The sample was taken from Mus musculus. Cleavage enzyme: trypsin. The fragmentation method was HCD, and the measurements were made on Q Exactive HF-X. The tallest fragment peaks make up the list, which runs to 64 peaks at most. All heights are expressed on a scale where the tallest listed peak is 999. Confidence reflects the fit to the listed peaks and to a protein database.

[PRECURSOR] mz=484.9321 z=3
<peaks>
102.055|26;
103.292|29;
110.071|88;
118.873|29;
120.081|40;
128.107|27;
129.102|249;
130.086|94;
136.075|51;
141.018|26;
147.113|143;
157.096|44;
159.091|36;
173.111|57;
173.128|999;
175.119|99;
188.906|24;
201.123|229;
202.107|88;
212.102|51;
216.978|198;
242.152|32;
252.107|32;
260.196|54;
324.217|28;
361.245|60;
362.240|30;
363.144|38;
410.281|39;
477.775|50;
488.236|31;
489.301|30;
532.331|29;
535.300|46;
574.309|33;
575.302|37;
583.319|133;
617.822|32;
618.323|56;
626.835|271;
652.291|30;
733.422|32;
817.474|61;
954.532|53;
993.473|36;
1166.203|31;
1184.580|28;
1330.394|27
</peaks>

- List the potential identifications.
  #1 SLSPNHNTLQTLK - 99%

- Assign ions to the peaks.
  m/z 173.128: a2
m/z 626.835: y11++
m/z 129.102: y1-H2O
m/z 201.123: b2
m/z 147.113: y1
m/z 583.319: y10++
m/z 130.086: y1-NH3
m/z 110.071: imm. H
m/z 817.474: y7
m/z 361.245: y3
m/z 618.323: y11-NH3++
m/z 260.196: y2
m/z 954.532: y8
m/z 212.102: internal PN
m/z 477.775: y8++
m/z 574.309: y10-H2O++
m/z 252.107: internal NH
m/z 617.822: y11-H2O++
m/z 489.301: y4

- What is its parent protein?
  E3 ubiquitin-protein ligase MYCBP2 (Mycbp2, Q7TPH6), residues 2859 to 2871.

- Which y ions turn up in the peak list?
  y1, y2, y3, y4, y7, y8, y10 and y11.

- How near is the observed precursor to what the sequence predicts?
  Error in ppm: +0.8 (calculated m/z 484.9317).